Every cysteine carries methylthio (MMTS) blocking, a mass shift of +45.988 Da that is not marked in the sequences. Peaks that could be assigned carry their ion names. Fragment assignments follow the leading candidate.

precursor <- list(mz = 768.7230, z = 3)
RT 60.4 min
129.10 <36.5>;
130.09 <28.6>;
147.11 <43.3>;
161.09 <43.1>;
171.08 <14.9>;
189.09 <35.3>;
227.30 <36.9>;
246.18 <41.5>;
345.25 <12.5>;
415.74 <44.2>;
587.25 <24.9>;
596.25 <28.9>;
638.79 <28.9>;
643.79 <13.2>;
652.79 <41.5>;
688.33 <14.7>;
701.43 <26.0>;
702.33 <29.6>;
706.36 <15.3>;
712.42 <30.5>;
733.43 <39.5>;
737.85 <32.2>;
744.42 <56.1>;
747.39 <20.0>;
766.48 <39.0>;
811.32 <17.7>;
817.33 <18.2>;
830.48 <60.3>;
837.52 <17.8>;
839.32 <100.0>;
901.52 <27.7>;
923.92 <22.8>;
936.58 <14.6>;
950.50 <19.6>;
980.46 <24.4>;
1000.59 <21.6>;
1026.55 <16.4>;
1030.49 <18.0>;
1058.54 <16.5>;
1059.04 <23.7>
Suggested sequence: unknown

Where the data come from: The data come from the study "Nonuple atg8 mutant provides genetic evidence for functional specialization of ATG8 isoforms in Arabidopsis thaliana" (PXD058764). Species of origin: Arabidopsis thaliana. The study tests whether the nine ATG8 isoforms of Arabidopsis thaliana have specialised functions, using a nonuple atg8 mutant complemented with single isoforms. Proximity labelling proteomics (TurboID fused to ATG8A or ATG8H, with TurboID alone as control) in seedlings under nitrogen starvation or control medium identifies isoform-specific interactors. The enzyme used for digestion was trypsin. Fragmentation was carried out by HCD, with Orbitrap Exploris 480 as the instrument.